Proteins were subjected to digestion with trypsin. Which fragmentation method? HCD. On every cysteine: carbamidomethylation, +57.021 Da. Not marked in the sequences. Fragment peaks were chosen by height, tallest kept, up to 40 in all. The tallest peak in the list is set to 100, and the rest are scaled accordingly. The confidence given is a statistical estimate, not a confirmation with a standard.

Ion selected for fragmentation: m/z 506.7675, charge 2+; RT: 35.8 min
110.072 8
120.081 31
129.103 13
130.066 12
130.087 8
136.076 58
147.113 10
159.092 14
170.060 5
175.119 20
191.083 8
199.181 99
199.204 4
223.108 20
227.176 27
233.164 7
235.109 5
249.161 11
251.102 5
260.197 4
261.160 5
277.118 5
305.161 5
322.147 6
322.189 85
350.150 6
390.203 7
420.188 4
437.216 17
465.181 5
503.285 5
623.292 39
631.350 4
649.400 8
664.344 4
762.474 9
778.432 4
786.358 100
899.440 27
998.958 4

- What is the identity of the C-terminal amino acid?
  R, arginine.

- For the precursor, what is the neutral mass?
  1011.520 Da. Working: subtract the proton mass 1.00728 from the m/z, then multiply by 2.

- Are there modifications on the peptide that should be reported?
  No.

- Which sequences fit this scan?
  LLYWDFR
Chance of being right: 0.99

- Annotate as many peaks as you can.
  120.08: imm(F), 136.08: imm(Y), 159.09: imm(W), 175.12: y1, 199.18: a2, 227.18: b2, 305.16: y2-NH3, 322.19: y2, 350.15: int YW, 420.19: y3-NH3, 437.22: y3, 465.18: int YWD, 623.29: y4, 786.36: y5, 899.44: y6

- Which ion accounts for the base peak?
  The annotation at m/z 786.358 is y5, which stands for the last 5 residues (YWDFR), charge 1+.

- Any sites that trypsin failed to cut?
  None present.

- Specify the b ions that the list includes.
  b2.